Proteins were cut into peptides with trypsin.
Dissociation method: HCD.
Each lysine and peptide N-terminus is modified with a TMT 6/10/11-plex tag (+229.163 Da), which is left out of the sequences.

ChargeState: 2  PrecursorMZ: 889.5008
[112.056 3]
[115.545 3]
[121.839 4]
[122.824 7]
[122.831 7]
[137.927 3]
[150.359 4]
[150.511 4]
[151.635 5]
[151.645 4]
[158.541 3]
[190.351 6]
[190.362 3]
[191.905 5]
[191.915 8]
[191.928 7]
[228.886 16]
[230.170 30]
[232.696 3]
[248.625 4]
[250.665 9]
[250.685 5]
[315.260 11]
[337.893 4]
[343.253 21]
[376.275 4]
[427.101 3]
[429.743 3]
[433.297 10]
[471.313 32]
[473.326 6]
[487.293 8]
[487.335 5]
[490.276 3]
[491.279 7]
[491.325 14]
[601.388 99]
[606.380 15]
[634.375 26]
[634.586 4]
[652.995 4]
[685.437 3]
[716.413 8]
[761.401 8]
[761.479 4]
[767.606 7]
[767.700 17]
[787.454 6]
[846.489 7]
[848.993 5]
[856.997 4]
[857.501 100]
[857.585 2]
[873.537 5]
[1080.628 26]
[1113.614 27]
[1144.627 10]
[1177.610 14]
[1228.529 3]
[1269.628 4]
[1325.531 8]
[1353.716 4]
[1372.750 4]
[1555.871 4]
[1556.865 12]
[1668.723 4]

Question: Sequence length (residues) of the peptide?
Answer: It has 12 residues.

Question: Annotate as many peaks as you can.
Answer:
m/z 230.17: cleaved tag
m/z 315.26: a_1
m/z 343.25: b_1
m/z 376.28: y_1
m/z 433.30: y_2
m/z 471.31: b_2
m/z 601.39: y_4
m/z 606.38: a_3
m/z 634.38: b_3
m/z 716.41: y_5
m/z 787.45: y_6
m/z 857.50: p-CH4SO(2+)
m/z 1080.63: y_9-CH4SO
m/z 1113.61: b_8-CH4SO
m/z 1144.63: y_9
m/z 1177.61: b_8

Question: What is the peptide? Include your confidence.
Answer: IQYPM[Oxidation]LADPAGK (high)

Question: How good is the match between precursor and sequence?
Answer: The mass error is +1.2 ppm, as the calculated m/z is 889.4998.

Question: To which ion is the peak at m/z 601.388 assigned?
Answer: At m/z 601.388: y_4, corresponding to the last 4 residues (PAGK), charge 1+.

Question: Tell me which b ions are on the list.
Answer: b1, b2, b3 and b8.